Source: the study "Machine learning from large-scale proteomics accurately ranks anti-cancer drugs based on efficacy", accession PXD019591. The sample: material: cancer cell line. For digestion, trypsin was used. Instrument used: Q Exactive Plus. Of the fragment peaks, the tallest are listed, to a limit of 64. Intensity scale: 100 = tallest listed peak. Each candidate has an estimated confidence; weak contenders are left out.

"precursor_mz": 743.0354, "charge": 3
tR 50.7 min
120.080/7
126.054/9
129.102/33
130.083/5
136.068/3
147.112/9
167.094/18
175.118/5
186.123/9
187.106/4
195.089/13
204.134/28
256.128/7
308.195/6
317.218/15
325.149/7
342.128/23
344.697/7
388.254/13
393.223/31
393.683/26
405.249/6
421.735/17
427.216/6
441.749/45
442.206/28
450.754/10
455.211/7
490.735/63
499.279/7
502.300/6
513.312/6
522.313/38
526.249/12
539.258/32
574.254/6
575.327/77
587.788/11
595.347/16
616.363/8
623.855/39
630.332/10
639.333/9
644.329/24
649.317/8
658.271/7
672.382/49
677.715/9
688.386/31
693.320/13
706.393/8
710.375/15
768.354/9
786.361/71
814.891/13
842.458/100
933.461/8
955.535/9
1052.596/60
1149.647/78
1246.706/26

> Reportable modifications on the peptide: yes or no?
Yes, the peptide carries phosphorylation on T5 and phosphorylation on S7.

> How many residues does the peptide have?
20 amino acid residues.

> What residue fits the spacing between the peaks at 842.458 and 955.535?
The match is leucine or isoleucine (L/I): gap 113.077, residue mass 113.084.

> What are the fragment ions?
147.112 → y1
204.134 → y2
317.218 → y3
388.254 → y4
616.363 → y6
842.458 → y8
421.735 → y8++
955.535 → y9
1052.596 → y10
1149.647 → y11
575.327 → y11++
1246.706 → y12
623.855 → y12++
672.382 → y13++
186.123 → b2
693.320 → b12++
129.102 → y1-H2O
187.106 → y2-NH3
522.313 → b5-H3PO4
786.361 → b7-H3PO4
393.683 → b7-H3PO4++
442.206 → b8-H3PO4++
490.735 → b9-H3PO4++
539.258 → b10-H3PO4++
587.788 → b11-H3PO4++
644.329 → b12-H3PO4++
814.891 → b15-H3PO4++
710.375 → prec-H3PO4+++
308.195 → internal PPI
342.128 → internal PED
405.249 → internal PPPI
455.211 → internal IPED
502.300 → internal PPPPI
526.249 → internal PEDIA
639.333 → internal PEDIAL
649.317 → internal PPIPED

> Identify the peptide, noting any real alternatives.
1. KGPRT(ph)PS(ph)PPPPIPEDIALGK (confident, 99%)

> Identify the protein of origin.
Zinc finger CCCH domain-containing protein 13 (ZC3H13, Q5T200), residues 259 to 278.

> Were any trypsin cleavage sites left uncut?
2, namely after K1 and R4.